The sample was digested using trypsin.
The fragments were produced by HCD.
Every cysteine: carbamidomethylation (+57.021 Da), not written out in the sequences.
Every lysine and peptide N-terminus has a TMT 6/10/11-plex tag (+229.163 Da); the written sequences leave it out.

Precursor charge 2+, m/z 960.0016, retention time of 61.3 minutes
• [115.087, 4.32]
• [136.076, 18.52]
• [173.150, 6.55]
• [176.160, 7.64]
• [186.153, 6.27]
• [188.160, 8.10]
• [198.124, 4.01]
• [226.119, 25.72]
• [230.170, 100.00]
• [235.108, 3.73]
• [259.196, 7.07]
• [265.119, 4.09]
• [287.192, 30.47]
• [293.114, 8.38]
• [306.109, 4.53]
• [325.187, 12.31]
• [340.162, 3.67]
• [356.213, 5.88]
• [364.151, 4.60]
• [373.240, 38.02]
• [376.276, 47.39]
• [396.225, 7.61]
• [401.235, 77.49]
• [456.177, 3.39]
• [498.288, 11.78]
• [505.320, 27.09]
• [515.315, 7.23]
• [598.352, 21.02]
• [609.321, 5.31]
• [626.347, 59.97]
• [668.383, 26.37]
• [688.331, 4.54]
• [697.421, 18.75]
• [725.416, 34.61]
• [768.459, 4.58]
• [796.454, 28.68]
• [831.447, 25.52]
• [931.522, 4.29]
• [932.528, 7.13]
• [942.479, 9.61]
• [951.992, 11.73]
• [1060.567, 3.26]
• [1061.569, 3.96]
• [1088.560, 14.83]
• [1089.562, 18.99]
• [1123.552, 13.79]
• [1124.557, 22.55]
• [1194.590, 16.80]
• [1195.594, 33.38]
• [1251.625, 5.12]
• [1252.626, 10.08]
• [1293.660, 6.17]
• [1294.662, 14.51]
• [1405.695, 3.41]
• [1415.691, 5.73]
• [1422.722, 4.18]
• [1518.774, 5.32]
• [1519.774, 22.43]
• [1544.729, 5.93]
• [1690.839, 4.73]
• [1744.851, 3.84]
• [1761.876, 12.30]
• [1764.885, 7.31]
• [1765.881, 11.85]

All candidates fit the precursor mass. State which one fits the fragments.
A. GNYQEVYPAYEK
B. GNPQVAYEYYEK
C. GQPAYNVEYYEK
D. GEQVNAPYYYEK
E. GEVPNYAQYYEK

B, GNPQVAYEYYEK. Compare the matched b and y ions: 7 for A, 16 for B, 7 for C, 7 for D and 7 for E.

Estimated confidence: very strong
What each peak is: immonium Y = 136.08, internal PQ-CO = 198.12, internal PQ = 226.12, whole tag = 230.17, internal AY = 235.11, a1 = 259.20, internal YE-CO = 265.12, b1 = 287.19, internal YE = 293.11, internal PQV = 325.19, internal NPQ = 340.16, internal AYE = 364.15, a2 = 373.24, y1 = 376.28, internal PQVA = 396.23, b2 = 401.24, internal YEY = 456.18, b3 = 498.29, y2 = 505.32, a4 = 598.35, b4-NH3 = 609.32, b4 = 626.35, y3 = 668.38, internal PQVAYE = 688.33, a5 = 697.42, b5 = 725.42, a6 = 768.46, b6 = 796.45, y4 = 831.45, a8 = 1060.57, a8 isotope = 1061.57, b8 = 1088.56, b8 isotope = 1089.56, y6 = 1123.55, y7 = 1194.59, b9 = 1251.63, y8 = 1293.66, y10 = 1518.77